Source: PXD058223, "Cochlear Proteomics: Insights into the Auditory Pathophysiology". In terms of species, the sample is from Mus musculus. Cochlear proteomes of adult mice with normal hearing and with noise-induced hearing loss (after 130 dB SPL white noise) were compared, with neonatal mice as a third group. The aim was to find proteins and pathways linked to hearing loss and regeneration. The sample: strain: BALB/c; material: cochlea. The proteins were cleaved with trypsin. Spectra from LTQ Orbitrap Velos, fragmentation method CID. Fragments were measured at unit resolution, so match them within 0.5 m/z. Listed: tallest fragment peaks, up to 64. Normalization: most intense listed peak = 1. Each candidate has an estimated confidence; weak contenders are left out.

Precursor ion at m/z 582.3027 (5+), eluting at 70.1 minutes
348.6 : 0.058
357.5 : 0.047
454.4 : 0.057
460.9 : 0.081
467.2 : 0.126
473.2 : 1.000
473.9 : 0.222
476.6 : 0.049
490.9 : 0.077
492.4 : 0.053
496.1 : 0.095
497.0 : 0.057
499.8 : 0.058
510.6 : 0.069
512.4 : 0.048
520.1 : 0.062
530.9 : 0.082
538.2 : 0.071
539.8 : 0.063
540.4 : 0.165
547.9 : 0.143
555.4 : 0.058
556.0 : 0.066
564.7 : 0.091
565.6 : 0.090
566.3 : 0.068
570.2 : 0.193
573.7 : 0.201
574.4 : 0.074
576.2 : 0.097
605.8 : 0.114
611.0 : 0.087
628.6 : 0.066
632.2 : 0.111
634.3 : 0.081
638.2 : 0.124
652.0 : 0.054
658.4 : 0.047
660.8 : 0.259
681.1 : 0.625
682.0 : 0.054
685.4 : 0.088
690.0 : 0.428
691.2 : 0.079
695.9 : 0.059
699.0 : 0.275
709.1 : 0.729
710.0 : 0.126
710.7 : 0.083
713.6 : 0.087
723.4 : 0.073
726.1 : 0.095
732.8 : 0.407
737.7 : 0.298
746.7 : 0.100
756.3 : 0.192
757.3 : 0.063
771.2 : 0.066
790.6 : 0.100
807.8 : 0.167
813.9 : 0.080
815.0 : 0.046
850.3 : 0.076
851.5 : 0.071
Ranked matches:
#1 IADALASAAGHLDD[+57.0215]LPGALSALSDLHAHK (25%)
#2 IADALASAAGH[+57.0215]LDDLPGALSALSDLHAHK (20%)
#3 IADALASAAGHLD[+57.0215]DLPGALSALSDLHAHK (10%)
These differ only in where the modification sits.
Neutral mass: 2906.477 Da
Explained peaks, taking the likeliest candidate:
y4+	492.4
y8++	460.9
y14++	709.1
y14+++	473.2
y16++	851.5
y21+++	732.8
b6+	555.4
b15++	746.7
b14-H2O++	681.1
b14++ or y19+++	690.0